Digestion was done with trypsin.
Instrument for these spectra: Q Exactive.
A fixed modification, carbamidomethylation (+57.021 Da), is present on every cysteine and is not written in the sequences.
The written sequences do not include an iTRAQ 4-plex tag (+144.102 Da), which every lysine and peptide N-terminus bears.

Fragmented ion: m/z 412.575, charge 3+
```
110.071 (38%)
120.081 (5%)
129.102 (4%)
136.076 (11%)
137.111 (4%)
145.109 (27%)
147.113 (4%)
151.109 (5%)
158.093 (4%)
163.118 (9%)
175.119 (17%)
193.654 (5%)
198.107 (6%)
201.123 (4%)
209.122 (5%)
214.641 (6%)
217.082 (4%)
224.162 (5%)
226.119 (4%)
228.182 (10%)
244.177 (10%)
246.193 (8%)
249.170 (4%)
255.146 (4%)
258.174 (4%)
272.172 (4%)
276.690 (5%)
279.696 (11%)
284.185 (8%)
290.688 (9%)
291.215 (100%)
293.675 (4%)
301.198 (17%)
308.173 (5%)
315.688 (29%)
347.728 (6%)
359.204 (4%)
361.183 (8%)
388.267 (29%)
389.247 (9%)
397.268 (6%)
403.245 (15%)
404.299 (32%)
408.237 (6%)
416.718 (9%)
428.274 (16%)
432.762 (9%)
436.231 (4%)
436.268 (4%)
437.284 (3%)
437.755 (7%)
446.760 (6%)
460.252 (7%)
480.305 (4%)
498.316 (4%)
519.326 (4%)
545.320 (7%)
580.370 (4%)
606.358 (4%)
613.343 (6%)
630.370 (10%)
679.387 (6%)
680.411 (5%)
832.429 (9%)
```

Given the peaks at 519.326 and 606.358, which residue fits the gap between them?
The residue mass of serine (S) is 87.032, which matches the gap of 87.032.

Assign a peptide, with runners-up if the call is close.
RITDSDLK (confidence 0.90)

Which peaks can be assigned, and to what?
291.215 is y1 | 404.299 is y2 | 519.326 is y3 | 606.358 is y4 | 151.109 is b1^2 | 258.174 is b3^2 | 630.370 is b4 | 315.688 is b4^2 | 359.204 is b5^2 | 832.429 is b6 | 416.718 is b6^2 | 397.268 is b2-17 | 498.316 is b3-17 | 249.170 is b3-18^2 | 613.343 is b4-17 | 145.109 is whole tag

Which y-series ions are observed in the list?
y1, y2, y3 and y4.